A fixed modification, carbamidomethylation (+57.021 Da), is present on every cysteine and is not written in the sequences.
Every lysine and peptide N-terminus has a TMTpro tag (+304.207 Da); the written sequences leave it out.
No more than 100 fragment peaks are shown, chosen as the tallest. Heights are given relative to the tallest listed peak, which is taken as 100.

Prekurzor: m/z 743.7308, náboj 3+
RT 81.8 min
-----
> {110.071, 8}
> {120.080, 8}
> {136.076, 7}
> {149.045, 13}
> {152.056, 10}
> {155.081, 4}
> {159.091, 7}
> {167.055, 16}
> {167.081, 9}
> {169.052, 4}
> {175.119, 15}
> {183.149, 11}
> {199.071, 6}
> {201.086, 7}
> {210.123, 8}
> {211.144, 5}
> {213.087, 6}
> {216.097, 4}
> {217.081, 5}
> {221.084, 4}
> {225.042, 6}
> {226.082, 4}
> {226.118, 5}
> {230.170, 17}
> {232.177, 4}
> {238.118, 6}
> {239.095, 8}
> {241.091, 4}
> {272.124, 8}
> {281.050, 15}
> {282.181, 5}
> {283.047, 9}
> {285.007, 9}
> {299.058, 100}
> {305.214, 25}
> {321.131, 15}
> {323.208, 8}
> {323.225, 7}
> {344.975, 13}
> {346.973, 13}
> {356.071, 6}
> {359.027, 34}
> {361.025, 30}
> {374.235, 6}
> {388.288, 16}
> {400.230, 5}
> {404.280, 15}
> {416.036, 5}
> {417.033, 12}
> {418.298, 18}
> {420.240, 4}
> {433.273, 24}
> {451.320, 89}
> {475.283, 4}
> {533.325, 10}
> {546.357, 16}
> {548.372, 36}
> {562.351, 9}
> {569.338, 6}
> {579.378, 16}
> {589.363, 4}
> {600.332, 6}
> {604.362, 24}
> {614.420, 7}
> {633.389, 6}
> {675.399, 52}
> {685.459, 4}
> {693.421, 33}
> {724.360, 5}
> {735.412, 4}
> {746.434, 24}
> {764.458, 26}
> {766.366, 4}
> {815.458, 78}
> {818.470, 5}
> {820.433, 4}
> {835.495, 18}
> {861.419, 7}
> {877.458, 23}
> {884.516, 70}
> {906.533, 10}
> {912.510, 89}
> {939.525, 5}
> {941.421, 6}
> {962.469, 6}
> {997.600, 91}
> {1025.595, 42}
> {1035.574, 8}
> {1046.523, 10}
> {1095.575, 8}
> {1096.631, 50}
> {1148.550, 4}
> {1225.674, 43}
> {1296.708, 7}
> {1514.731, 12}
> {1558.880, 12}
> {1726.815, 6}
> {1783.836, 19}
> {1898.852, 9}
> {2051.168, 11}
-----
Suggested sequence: VEAAAS(+79.97)PIAEAAANQK
P(correct): 0.99
Mods: phosphorylation on S6; Chemical formula: C81[13C]14H160N21[15N]4O33P; Theoretical neutral mass: 2228.1699 Da; Precursor mass error: +0.3 ppm; From protein: Coiled-coil domain-containing protein 8 homolog (Ccdc8, D3YZV8); Location: 456-471; Species: Mus musculus; Observed mass: 2228.171 Da
Peaks accounted for: 451.320: y1; 579.378: y2; 693.421: y3; 764.458: y4; 835.495: y5; 906.533: y6; 1035.574: y7; 404.280: b1; 533.325: b2; 604.362: b3; 675.399: b4; 746.434: b5; 562.351: y2-NH3; 818.470: y5-NH3; 815.458: b6-H3PO4; 912.510: b7-H3PO4; 1025.595: b8-H3PO4; 1096.631: b9-H3PO4; 1225.674: b10-H3PO4; 1296.708: b11-H3PO4; 272.124: int. EAA; 282.181: int. PIA; 305.214: whole tag

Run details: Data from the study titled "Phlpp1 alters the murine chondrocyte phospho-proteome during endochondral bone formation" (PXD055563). Sample from Mus musculus. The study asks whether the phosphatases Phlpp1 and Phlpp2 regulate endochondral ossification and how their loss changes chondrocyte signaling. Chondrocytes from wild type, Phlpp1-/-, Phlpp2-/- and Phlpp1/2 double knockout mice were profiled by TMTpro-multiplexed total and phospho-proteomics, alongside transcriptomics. Protein cleavage by trypsin. Analysis was carried out on Orbitrap Fusion Lumos.